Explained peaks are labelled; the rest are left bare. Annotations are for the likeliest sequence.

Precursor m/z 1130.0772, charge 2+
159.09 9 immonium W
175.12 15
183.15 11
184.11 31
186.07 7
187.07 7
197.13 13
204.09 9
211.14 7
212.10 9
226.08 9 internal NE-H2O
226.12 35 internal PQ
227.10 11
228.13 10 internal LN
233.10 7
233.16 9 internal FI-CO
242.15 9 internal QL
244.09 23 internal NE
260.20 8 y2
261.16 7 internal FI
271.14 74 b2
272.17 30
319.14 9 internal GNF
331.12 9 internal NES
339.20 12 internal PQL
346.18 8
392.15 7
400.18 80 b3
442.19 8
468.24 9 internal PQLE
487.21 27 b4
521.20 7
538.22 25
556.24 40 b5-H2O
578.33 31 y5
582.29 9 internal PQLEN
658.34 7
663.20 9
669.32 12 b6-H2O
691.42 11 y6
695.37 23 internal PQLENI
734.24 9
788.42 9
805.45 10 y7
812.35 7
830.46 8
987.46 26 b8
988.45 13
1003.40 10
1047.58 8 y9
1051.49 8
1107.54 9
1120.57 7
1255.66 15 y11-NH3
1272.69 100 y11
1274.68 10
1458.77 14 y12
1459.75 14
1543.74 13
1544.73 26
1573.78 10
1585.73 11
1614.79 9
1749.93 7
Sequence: (+57.02)-VNESSLNWPQLENIGNFIK (confidence 75%)
Observed mass: 2258.140 Da

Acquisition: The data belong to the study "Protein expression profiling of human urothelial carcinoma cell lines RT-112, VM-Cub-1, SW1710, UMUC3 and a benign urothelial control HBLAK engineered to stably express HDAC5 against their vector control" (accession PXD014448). The sample comes from Homo sapiens. The sample: strain: SW1710; material: cultured cells; genotype: HDAC5 overexpression (lentiviral); health: urothelial carcinoma; medium: DMEM GlutaMAX with 10% fetal calf serum. Digestion protease: trypsin. Instrument and fragmentation method: Q Exactive, HCD.